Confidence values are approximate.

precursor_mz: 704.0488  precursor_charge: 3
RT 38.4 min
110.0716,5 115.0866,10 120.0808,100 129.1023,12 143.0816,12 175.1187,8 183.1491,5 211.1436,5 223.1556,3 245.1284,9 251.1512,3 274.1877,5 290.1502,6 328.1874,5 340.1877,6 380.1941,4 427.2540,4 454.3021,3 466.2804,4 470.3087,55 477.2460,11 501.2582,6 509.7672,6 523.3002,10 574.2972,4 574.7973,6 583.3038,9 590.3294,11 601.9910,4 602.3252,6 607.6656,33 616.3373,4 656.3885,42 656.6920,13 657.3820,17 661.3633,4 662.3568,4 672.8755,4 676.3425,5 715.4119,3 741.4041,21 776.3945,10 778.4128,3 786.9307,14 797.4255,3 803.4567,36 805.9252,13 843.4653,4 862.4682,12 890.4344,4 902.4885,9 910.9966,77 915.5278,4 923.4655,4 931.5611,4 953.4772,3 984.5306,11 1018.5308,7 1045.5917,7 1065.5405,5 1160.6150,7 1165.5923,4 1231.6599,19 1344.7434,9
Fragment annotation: 110.0716 imm(H), 115.0866 a2, 120.0808 imm(F), 143.0816 b2, 175.1187 y1, 183.1491 int(PL-CO), 211.1436 int(PL), 223.1556 int(HI-CO), 245.1284 int(FP), 251.1512 int(HI), 274.1877 y2, 290.1502 b3, 340.1877 int(PLE), 380.1941 int(LEH), 466.2804 y7^2+, 470.3087 y4, 477.2460 int(PLEH), 523.3002 y8^2+, 590.3294 int(PLEHI), 607.6656 y15^3+, 616.3373 y10^2+, 656.3885 y5, 656.6920 y16^3+, 661.3633 int(PLEHIA), 672.8755 y11^2+, 741.4041 y12^2+, 803.4567 y6, 805.9252 y13^2+, 862.4682 y14^2+, 902.4885 y15-NH3^2+, 910.9966 y15^2+, 984.5306 y16^2+, 1045.5917 y8, 1065.5405 b10, 1160.6150 y9, 1231.6599 y10, 1344.7434 y11
Rank 1: AAFPLEHIADNKFWPVVR
Probability: 99%
Mods: none; Monoisotopic mass: 2109.1160 Da; Matched intensity: 79%; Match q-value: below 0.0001; Species: Cellulophaga lytica; Residues whose order the peaks leave open: P15-V16

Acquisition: The study covers Cellulophaga lytica and Pseudosulfitobacter pseudonitzschiae. Recorded for this sample: material: cells from agar colonies; medium: RMAR agar (1.2% agar). Proteins were subjected to digestion with trypsin. Note that the data were acquired on Orbitrap Exploris 480 with HCD fragmentation.